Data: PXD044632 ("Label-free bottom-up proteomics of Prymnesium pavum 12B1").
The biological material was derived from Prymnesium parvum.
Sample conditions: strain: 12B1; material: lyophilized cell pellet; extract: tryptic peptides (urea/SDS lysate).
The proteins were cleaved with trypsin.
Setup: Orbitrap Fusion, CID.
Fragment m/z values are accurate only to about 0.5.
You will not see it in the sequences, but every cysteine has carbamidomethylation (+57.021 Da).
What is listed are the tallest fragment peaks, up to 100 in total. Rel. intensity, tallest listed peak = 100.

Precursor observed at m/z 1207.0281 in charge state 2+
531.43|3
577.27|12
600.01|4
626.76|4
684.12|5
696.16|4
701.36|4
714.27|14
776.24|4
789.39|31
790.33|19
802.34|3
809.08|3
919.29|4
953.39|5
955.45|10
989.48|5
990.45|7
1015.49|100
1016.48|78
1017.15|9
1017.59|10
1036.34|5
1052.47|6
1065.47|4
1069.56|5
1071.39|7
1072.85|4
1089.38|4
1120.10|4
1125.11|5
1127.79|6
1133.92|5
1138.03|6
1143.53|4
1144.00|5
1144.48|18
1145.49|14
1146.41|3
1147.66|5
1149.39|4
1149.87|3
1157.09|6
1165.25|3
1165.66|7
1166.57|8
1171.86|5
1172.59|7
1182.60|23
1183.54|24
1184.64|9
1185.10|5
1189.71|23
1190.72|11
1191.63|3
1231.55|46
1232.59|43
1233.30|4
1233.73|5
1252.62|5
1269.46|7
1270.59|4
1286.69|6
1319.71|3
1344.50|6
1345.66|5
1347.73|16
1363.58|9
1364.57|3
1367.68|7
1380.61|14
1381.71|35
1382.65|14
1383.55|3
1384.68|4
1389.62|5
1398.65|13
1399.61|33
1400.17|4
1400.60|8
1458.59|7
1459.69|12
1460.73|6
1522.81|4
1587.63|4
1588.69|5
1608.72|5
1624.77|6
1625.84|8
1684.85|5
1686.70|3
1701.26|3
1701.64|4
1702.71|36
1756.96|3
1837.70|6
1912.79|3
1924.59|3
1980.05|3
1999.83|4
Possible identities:
#1 SGQYYLNENISEPEPDSSPMR - high
Modified residues: none; Chemical formula: C102H153N27O39S; Theoretical neutral mass: 2412.0540 Da; Precursor error: -5.1 ppm; Bond coverage: 9 of 20; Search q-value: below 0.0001
Fragment annotation: 577.27 (y5+), 789.39 (y7+), 1015.49 (y9+), 1144.48 (y10+), 1231.55 (y11+), 1458.59 (y13+), 1587.63 (y14+), 989.48 (y17++), 955.45 (b8+), 1069.56 (b9+), 1182.60 (b10+), 1269.46 (b11+), 1398.65 (b12+), 1624.77 (b14+), 1052.47 (b9-NH3+), 1252.62 (b11-NH3+), 1380.61 (b12-H2O+), 1381.71 (b12-NH3+), 790.33 (y7+ 13C), 1016.48 (y9+ 13C), 1145.49 (y10+ 13C), 1232.59 (y11+ 13C), 1270.59 (b11+ 13C), 1382.65 (b12-NH3+ 13C), 1588.69 (y14+ 13C)